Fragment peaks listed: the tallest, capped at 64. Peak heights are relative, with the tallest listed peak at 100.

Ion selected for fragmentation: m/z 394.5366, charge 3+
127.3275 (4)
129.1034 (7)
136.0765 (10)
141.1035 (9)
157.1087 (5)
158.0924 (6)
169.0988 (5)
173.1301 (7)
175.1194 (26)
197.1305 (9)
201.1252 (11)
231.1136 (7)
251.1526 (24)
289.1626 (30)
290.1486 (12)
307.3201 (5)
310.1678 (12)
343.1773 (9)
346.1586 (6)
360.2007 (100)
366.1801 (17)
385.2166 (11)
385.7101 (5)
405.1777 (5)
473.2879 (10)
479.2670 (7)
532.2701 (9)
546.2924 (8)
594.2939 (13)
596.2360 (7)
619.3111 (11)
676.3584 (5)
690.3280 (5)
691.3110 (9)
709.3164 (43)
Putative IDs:
1. LHDLDDIANR, about even, 50%
2. LHDLDDLANR, about even, 50%
These differ only by I and L, which have the same mass.
Neutral mass: 1180.588 Da
Fragment assignments, assuming the first:
mz,ion
157.1087,y1-H2O
158.0924,y1-NH3
175.1194,y1
251.1526,b2
289.1626,y2
343.1773,y3-NH3
346.1586,b6-H2O++
360.2007,y3
366.1801,b3
473.2879,y4
479.2670,b4
594.2939,b5
691.3110,b6-H2O
709.3164,b6

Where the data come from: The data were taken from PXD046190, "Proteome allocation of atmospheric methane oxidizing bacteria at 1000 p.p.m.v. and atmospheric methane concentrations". Species listed for the study: Methylocystis rosea SV97 and Methylocapsa palsarum. The study asks how atmospheric methane-oxidizing bacteria adjust their proteome to grow on air. Filter cultures of three strains (Methylocapsa gorgona MG08, Methylocystis rosea SV97, Methylocapsa palsarum NE2) were grown on air (~1.9 p.p.m.v. CH4) for seven months or on ~1000 p.p.m.v. CH4 in air for two weeks. Their proteomes were compared by label-free LC-MS/MS. Conditions of this sample: strain: MG08; material: cells from filter culture. Enzyme used for proteolysis: trypsin. Note that the data were acquired on Orbitrap Exploris 480 with HCD fragmentation.